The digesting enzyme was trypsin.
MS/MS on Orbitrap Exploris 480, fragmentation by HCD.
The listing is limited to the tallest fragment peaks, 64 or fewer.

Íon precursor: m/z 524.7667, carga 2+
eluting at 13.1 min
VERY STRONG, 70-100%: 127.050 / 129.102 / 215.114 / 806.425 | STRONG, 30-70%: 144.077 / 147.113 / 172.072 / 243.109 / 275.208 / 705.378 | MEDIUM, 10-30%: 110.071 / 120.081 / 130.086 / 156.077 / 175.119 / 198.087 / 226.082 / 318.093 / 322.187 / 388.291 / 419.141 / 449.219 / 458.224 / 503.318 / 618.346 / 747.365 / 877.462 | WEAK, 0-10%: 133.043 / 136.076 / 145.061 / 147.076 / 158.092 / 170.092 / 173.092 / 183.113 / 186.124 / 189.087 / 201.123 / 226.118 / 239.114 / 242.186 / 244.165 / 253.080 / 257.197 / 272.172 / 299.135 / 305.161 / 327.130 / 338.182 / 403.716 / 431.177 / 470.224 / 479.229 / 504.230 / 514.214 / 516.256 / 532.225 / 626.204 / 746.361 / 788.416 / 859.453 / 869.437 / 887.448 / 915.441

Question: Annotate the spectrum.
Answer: 129.102 y1-H2O; 130.086 y1-NH3; 144.077 a1; 147.113 y1; 172.072 b1; 173.092 int. AT; 189.087 int. TS; 215.114 a2; 226.082 b2-NH3; 242.186 int. IK; 243.109 b2; 257.197 y2-H2O; 275.208 y2; 318.093 int. SDD; 327.130 b3-NH3; 388.291 y3; 403.716 y7++; 419.141 int. TSDD; 431.177 int. SDDI; 503.318 y4; 516.256 precursor-NH3++; 618.346 y5; 705.378 y6; 788.416 y7-H2O; 806.425 y7; 859.453 y8-H2O; 877.462 y8

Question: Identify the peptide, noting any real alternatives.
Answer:
#1 (+57.02)-NATSDDIKK - 85%

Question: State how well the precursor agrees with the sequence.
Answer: The theoretical m/z is 524.7671, which gives an error of -0.8 ppm.